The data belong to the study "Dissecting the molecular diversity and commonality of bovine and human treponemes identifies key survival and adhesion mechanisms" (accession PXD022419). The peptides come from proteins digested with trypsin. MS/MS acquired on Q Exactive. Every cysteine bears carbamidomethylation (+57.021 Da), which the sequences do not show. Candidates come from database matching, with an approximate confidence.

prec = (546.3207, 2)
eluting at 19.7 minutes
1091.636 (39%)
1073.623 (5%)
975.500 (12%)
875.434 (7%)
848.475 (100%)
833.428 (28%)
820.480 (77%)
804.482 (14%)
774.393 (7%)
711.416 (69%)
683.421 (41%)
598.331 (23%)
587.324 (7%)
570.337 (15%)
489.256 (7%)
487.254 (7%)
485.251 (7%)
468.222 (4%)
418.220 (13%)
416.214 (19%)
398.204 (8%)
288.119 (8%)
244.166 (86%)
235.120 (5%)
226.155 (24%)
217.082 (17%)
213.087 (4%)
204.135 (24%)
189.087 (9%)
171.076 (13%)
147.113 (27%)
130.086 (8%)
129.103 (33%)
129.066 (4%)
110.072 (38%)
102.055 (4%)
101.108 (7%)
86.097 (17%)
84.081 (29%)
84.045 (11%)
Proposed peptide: VRDNILHPK
ID confidence: 99%
Modified residues: none | Precursor mass error: +1.9 ppm | Backbone bonds with an ion: 5 of 8 | Precursor neutral mass: 1090.627 Da | Residues the ladder does not order: V1-N4
Fragment annotation: 848.475 is b(7); 244.166 is y(2); 820.480 is a(7); 711.416 is b(6); 683.421 is a(6); 1091.636 is precursor; 110.072 is imm. H; 129.103 is y(1)-18; 84.081 is imm. K-17; 147.113 is y(1); 226.155 is y(2)-18; 598.331 is b(5); 86.097 is imm. L/I; 570.337 is a(5); 130.086 is y(1)-17; 101.108 is imm. K; 485.251 is b(4); 235.120 is int HP; 468.222 is b(4)-17